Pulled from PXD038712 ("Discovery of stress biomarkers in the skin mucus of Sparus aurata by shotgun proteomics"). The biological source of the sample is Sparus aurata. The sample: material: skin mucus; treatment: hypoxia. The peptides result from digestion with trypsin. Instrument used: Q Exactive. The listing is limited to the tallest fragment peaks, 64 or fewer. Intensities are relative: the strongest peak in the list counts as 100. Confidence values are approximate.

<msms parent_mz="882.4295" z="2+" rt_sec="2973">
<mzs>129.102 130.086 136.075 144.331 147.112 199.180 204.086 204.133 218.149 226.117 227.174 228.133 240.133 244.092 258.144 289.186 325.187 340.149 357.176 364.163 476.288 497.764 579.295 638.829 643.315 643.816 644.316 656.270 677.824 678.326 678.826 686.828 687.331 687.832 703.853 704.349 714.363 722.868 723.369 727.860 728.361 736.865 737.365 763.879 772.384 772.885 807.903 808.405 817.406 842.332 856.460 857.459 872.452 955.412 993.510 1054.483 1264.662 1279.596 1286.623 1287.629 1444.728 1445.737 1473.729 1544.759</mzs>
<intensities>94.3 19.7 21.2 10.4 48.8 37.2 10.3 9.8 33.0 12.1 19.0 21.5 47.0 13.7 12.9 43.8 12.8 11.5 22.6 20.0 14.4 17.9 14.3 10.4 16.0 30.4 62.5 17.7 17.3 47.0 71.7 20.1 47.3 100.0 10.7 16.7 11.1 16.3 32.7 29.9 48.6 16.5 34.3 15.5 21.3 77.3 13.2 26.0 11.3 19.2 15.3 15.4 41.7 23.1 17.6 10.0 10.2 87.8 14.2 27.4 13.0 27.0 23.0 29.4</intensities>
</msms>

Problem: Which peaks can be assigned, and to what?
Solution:
129.102 y_1-H2O
1279.596 y_11
147.112 y_1
955.412 y_8
357.176 b_3
228.133 b_2
136.075 Imm-Y
364.163 y_3
130.086 y_1-NH3
842.332 y_7
656.270 y_5
704.349 y_12 2+
340.149 b_3-NH3
1054.483 y_9
204.133 y_2

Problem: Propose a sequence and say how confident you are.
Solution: INEKPQVIADYEC(cam)GK (probable, 90%)

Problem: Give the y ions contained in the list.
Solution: y1, y2, y3, y5, y7, y8, y9, y11 and y12.

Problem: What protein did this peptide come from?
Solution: Endothelial differentiation-related factor 1 (EDF1, A0A671VDY7), residues 99 to 113.